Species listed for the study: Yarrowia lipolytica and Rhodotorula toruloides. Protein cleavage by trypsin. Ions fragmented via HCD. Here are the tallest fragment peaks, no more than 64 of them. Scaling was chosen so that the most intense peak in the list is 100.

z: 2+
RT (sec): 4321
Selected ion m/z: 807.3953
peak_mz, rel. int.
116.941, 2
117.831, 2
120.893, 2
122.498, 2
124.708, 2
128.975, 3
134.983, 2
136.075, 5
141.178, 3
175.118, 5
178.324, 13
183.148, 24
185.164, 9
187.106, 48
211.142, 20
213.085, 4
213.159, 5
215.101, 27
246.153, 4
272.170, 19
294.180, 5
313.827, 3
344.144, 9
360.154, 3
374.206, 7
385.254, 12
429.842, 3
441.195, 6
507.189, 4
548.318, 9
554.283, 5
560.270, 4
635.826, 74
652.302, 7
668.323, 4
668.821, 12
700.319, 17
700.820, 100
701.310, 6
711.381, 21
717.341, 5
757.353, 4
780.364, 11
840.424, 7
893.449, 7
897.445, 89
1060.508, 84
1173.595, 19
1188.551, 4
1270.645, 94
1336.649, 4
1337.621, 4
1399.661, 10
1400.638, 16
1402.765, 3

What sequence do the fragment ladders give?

A neutral mass of 1612.776 Da follows from the precursor at m/z 807.3953 with charge 2+.

y ladder, starting at 19.018 for water plus a proton, read from the C-terminus:
y1 175.118: +156.100 = R
y2 272.170: +97.052 = P
y3 385.254: +113.084 = L/I
y4 548.318: +163.064 = Y
y5 711.381: +163.063 = Y
y6 840.424: +129.043 = E
y7 897.445: +57.021 = G
y8 1060.508: +163.063 = Y
y9 1173.595: +113.087 = L/I
y10 1270.645: +97.050 = P
Step from the last y ion to MH+: 343.14 = a stretch of undetermined residues

b ions read from the N-terminal end; the starting point is a proton (1.007):
b2 215.101: +214.094 = perhaps D + V (order unknown)
b3 344.144: +129.043 = E
b4 441.195: +97.051 = P
b5 554.283: +113.088 = L/I
b6 717.341: +163.058 = Y

Result: [214.094 Da]EPLYGEYYLPR, incomplete where a mass is shown. Mass does not tell L from I, so L stands for either.

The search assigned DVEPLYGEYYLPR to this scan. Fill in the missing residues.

214.094 = DV (calculated 214.095)
The whole peptide comes to 1612.777 Da, against 1612.776 measured.

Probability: 99%
Fragment annotation:
mz,ion
136.075,immonium Y
175.118,y_1
183.148,int(PL-CO)
187.106,a_2
211.142,int(PL)
215.101,b_2
272.170,y_2
344.144,b_3
374.206,int(PLY)
385.254,y_3
441.195,b_4
548.318,y_4
554.283,b_5
560.270,int(PLYGE)
635.826,y_10^2+
711.381,y_5
717.341,b_6
840.424,y_6
897.445,y_7
1060.508,y_8
1173.595,y_9
1270.645,y_10